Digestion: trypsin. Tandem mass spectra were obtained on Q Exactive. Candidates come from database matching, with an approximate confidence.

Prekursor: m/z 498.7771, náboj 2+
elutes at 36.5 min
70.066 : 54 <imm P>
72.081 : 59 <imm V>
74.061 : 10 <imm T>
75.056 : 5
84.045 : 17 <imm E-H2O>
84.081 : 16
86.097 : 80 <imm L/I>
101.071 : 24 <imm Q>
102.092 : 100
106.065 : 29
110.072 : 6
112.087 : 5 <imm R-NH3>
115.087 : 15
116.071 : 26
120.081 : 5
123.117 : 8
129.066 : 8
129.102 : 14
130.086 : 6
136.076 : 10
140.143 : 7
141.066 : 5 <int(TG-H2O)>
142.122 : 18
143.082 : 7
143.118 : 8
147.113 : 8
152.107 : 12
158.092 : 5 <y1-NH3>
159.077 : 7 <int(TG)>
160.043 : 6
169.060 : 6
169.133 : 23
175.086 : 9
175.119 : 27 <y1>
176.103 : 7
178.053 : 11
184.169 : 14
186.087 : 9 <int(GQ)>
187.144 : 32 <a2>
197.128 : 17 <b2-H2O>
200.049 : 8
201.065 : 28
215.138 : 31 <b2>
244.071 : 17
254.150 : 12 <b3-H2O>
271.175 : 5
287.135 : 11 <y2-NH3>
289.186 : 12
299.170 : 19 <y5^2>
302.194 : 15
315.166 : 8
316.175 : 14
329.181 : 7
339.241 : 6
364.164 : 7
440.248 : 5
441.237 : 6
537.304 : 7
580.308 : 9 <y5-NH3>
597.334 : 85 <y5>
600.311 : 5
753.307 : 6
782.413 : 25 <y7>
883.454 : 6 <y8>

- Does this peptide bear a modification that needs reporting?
  The answer is no.

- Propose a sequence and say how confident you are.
  LTGQPPVER
How sure: 0.95

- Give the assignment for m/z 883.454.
  m/z 883.454, ion y8, the last 8 residues (TGQPPVER), charge 1+.

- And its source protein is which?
  Acyl-CoA synthase (MSMEG_5114, A0R2H4), residues 263 to 271.